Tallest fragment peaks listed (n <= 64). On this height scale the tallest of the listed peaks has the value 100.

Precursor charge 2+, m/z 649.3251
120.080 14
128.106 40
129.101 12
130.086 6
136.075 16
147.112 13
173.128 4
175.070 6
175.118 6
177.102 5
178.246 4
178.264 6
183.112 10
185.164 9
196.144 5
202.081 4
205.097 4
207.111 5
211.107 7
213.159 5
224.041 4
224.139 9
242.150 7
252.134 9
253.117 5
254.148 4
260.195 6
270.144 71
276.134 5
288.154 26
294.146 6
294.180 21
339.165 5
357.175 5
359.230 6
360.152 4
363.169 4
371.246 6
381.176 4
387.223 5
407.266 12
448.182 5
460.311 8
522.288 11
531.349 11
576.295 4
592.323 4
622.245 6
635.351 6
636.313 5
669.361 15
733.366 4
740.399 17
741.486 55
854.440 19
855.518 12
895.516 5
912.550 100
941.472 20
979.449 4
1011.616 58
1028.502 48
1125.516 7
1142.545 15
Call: (+42.01)-LNSSNAFDIFK - 70%
Assigned peaks: y1 = 147.112, y2 = 294.180, y3 = 407.266, y4 = 522.288, y5 = 669.361, y6 = 740.399, y7 = 854.440, y8 = 941.472, y9 = 1028.502, y10 = 1142.545, b2 = 270.144, b3 = 357.175, y1-H2O = 129.101, y1-NH3 = 130.086, y10-NH3 = 1125.516, b2-H2O = 252.134, b2-NH3 = 253.117, b3-H2O = 339.165, a1 = 128.106, a2 = 242.150, internal SS = 175.070, internal NS = 202.081, internal SSNA = 360.152, internal NAFD = 448.182, immonium F = 120.080

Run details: The sample: organism: Saccharomyces cerevisiae. Cleaved with trypsin. These are HCD spectra.